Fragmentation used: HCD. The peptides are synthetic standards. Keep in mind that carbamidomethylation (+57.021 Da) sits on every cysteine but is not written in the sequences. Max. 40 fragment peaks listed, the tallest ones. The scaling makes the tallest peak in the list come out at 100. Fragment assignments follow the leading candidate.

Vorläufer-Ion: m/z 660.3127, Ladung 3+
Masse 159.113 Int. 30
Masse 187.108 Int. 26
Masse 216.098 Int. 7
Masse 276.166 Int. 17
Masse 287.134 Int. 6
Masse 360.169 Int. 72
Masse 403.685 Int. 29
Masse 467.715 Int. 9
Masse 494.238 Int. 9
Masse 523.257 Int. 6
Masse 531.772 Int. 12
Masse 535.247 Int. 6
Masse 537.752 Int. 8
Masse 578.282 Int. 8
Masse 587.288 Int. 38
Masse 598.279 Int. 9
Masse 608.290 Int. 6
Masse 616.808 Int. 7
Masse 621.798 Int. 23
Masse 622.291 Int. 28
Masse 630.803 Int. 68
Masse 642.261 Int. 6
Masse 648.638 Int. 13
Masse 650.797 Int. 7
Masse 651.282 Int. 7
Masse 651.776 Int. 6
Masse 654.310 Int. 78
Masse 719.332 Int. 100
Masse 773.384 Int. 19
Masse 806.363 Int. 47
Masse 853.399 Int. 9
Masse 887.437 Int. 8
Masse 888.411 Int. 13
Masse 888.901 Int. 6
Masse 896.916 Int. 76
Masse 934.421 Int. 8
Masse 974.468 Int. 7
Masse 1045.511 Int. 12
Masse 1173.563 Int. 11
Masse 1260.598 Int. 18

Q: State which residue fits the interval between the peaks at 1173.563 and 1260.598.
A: They sit 87.035 apart, and that matches serine (S) (residue mass 87.032).

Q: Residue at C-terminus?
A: R (arginine).

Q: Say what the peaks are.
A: a2 (159.11), b2 (187.11), y4-NH3++ (216.10), y2 (276.17), int. SAQ (287.13), y7++ (360.17), y8++ (403.69), y9++ (467.72), b10++ (523.26), y5 (535.25), b11-H2O++ (578.28), b11++ (587.29), y17+++ (598.28), b12-H2O++ (621.80), b12++ (630.80), parent-H2O+++ (654.31), y7 (719.33), y15++ (773.38), y8 (806.36), y16++ (853.40), b8 (887.44), y17++ (896.92), y9 (934.42), b9 (974.47), b10 (1045.51), b11 (1173.56), b12 (1260.60)

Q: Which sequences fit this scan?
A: SVSCPRSISAQSPSSGDTR
Confidence: 0.99